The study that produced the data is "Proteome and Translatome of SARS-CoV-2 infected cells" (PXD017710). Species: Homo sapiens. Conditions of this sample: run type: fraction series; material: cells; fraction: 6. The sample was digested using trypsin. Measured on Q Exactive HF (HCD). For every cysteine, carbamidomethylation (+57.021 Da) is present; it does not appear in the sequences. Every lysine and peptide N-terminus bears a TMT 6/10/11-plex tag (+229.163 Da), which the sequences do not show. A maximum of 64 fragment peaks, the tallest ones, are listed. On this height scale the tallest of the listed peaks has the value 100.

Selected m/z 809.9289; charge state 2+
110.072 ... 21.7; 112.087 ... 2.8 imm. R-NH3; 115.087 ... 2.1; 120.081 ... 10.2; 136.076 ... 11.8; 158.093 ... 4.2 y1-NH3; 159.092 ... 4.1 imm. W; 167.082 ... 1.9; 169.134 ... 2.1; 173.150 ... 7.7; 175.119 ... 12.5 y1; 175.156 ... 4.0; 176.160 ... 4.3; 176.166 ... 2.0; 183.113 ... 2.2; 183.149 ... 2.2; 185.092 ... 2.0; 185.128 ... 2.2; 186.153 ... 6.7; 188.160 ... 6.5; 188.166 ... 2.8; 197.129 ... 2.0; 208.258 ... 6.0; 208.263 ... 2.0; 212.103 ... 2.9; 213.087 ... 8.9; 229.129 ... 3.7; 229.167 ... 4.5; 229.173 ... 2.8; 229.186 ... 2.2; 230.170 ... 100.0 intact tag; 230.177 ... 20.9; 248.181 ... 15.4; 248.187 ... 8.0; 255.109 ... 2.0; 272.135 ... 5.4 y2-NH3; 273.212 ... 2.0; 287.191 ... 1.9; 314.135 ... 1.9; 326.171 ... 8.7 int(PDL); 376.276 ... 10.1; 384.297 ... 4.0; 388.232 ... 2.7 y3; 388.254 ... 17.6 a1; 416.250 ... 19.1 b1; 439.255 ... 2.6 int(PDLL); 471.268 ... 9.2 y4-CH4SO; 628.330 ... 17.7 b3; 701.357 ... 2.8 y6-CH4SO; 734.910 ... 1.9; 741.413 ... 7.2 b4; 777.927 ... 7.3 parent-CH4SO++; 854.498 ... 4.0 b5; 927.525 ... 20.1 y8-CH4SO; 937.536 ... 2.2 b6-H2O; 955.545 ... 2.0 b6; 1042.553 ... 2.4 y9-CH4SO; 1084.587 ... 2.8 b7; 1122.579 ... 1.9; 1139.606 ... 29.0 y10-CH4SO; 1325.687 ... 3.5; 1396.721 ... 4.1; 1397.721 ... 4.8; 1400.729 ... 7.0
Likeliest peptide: WPDLLTEM[Oxidation]VNR (99%)
Mods: oxidation on M8 | Molecular formula: C69[13C]4H116N17[15N]O21S | Theoretical neutral mass: 1617.8388 Da | Precursor mass error: +2.8 ppm | Bond coverage: 8 of 10 | Protein: Exportin-2 (CSE1L, P55060) | Location: 127-137 | Taxon: Homo sapiens | Residues whose order the peaks leave open: P2-D3, V9-N10